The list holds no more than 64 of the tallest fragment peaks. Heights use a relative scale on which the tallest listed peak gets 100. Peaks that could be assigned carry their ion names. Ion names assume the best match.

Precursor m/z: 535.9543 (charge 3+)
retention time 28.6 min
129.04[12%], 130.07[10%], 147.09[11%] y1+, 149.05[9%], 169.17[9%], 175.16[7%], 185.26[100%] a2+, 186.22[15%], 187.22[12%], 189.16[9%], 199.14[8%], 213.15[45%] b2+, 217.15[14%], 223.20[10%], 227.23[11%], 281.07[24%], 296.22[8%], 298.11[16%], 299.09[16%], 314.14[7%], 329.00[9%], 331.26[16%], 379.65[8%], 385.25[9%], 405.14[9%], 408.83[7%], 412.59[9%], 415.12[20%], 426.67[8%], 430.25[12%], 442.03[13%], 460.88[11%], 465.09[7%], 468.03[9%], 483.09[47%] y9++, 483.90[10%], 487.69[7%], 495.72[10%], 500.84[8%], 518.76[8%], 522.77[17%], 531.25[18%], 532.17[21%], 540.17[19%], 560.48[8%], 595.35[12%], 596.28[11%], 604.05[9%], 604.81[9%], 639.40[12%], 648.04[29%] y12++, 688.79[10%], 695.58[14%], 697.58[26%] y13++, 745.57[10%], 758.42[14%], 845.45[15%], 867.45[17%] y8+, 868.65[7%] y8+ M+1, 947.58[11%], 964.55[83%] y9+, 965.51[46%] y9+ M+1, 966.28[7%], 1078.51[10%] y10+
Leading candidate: VIVSENPGDYKGSLK
Posterior probability: 0.99
Calculated monoisotopic mass: 1604.8410 Da | Precursor error: +0.1 ppm | Backbone bonds with an ion: 6 of 14 | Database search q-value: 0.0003 | Precursor neutral mass: 1604.841 Da | Stretches of unproven order: V1-I2, S4-E5, G8-L14

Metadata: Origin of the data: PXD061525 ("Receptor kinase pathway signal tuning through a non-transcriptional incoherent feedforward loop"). The sample under study is from Arabidopsis thaliana. The sample was digested using trypsin. Spectrometer: Orbitrap Fusion. Low-resolution MS/MS; allow 0.5 m/z on fragment masses.